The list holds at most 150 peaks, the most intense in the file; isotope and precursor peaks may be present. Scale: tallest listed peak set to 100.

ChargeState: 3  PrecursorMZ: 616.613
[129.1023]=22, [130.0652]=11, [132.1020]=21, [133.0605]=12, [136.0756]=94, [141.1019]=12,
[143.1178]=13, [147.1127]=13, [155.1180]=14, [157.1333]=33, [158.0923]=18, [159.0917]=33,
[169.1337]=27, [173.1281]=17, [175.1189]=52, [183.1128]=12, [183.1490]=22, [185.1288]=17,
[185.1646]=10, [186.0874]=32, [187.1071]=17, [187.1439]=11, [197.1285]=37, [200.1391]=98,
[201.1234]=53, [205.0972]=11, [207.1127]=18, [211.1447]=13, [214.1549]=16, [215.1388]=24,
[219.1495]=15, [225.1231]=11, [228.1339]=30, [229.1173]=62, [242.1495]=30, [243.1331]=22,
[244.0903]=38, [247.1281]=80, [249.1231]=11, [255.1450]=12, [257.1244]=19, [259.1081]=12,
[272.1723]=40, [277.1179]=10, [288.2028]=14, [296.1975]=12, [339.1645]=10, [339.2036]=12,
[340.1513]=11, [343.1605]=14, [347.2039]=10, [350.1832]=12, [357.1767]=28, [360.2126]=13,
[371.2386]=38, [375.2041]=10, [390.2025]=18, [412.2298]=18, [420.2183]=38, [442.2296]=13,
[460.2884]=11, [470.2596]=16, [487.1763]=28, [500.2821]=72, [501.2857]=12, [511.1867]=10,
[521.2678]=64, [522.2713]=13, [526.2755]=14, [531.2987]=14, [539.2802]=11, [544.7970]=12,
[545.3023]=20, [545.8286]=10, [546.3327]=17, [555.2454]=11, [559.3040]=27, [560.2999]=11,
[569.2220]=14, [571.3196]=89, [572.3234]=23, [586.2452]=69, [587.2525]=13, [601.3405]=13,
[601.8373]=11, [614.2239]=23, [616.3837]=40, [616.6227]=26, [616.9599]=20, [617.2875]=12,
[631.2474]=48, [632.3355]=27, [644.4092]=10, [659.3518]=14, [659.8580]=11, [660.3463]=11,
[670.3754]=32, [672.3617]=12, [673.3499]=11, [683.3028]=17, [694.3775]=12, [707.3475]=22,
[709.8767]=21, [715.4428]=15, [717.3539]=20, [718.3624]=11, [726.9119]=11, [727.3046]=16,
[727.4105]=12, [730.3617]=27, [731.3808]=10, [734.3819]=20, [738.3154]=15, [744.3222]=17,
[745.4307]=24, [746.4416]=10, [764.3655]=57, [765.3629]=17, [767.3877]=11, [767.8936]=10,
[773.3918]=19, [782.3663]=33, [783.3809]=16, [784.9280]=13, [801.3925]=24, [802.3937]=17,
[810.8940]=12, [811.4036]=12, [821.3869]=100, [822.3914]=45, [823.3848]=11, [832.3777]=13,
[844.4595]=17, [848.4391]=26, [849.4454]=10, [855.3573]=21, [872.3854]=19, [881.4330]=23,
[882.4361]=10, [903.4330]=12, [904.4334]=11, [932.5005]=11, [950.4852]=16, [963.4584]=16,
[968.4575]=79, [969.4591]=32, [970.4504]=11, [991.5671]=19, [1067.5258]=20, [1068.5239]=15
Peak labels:
175.1189: y1
272.1723: y2
371.2386: y3
500.2821: y4
571.3196: y5
734.3819: y6
963.4584: y8
228.1339: b2
375.2041: b3
738.3154: b6
158.0923: y1-NH3
255.1450: y2-NH3
717.3539: y6-NH3
821.3869: b7-CH4SO
200.1391: a2
347.2039: a3
511.1867: internal FSM[Oxidation]E
136.0756: Y immonium
501.2857: y4 13C
572.3234: y5 13C
718.3624: y6-NH3 13C
822.3914: b7-CH4SO 13C
Match: [Carbamidomethyl]-GIFSM[Oxidation]EFDNYAEVPR
Match confidence: 0.70

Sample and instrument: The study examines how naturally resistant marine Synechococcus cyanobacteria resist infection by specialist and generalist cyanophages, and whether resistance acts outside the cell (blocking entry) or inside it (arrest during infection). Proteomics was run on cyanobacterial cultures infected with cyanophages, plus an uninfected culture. The sample: organism: Synechococcus; treatment: cyanophage infection. enzyme=trypsin. Precursors were fragmented using HCD; instrument: Q Exactive.